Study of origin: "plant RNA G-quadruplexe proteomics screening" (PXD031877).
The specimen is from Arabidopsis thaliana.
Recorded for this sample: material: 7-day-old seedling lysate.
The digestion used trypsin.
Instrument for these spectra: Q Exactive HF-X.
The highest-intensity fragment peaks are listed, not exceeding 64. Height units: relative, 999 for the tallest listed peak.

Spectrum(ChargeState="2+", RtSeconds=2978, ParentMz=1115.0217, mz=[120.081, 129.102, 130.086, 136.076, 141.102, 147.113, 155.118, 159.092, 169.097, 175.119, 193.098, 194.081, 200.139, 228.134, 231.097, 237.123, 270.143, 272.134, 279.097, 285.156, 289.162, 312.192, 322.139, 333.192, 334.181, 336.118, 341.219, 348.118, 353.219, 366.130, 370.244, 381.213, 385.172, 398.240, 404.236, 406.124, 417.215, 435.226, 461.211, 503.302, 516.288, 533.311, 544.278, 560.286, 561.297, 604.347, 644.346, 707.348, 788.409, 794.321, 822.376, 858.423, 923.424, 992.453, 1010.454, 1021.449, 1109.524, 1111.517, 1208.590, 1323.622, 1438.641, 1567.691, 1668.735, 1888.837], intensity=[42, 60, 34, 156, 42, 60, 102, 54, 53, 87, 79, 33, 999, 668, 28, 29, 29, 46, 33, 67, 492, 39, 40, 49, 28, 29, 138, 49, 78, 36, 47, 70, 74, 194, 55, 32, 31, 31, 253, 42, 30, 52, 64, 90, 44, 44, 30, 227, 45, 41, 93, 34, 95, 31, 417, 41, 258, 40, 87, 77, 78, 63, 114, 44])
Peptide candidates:
* (+57.02)-GILGYTEDDVVSTDFVGDNR - 0.70
Precursor neutral mass: 2228.029 Da
Peak annotations:
  175.119 y1
  289.162 y2
  461.211 y4
  707.348 y6
  822.376 y7
  923.424 y8
  1010.454 y9
  1109.524 y10
  1208.590 y11
  1323.622 y12
  1438.641 y13
  1567.691 y14
  1668.735 y15
  1888.837 y17
  228.134 b2
  341.219 b3
  398.240 b4
  1021.449 b9
  272.134 y2-NH3
  644.346 b6-H2O
  200.139 a2
  370.244 a4
  231.097 internal TE
  322.139 internal GYT
  435.226 internal LGYT
  120.081 imm F
  136.076 imm Y